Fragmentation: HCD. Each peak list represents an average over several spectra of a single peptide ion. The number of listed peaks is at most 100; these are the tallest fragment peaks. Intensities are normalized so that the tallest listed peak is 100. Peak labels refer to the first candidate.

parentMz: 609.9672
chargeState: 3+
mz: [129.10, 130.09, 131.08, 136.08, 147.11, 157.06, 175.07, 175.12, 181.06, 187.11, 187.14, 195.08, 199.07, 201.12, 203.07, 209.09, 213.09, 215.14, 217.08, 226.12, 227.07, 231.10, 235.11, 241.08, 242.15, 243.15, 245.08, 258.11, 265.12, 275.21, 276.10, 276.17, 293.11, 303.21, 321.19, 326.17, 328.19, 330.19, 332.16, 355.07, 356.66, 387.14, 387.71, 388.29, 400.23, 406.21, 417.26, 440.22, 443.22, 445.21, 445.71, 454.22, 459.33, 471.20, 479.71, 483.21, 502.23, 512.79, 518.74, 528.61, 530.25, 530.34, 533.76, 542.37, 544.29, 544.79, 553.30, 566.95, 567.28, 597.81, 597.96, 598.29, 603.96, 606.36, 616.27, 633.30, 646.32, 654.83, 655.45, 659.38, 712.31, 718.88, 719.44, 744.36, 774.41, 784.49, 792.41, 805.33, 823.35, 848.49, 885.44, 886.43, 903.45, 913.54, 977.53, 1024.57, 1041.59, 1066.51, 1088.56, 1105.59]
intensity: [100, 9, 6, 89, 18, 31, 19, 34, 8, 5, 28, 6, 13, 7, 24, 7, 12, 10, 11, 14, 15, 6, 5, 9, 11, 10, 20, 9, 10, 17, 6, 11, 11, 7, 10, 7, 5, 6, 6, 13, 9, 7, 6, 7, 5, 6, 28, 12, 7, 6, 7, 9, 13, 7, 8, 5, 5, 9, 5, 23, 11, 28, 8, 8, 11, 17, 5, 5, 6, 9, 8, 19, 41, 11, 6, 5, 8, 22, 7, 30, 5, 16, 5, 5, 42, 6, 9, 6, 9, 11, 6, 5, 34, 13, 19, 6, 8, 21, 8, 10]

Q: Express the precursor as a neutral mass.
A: The m/z less the proton mass (1.00728), all multiplied by 3, is 1826.880 Da.

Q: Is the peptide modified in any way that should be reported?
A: No, none to report.

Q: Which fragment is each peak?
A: y1 = 175.12; y2 = 303.21; y3 = 417.26; y4 = 530.34; y5 = 659.38; y5++ = 330.19; y6 = 774.41; y6++ = 387.71; y7 = 903.45; y8 = 1066.51; y8++ = 533.76; y9++ = 597.81; y10++ = 654.83; y11++ = 718.88; y12++ = 792.41; y12+++ = 528.61; y13+++ = 566.95; b2 = 245.08; y3-NH3 = 400.23; y5-H2O++ = 321.19; y7-H2O = 885.44; y7-NH3 = 886.43; y10-NH3++ = 646.32; b2-H2O = 227.07; b4-H2O = 502.23; b5-H2O = 616.27; b6-H2O = 744.36; b7-H2O++ = 454.22; b8-H2O++ = 518.74; a2 = 217.08; precursor-H2O+++ = 603.96; int(KN) = 243.15; int(YE-CO) = 265.12; int(FK) = 276.17; int(YE) = 293.11; int(NKY) = 406.21; imm Y = 136.08; y13+++ M+1 = 567.28

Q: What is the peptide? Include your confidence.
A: EDFKNKYEDEINKR
Match confidence: 99%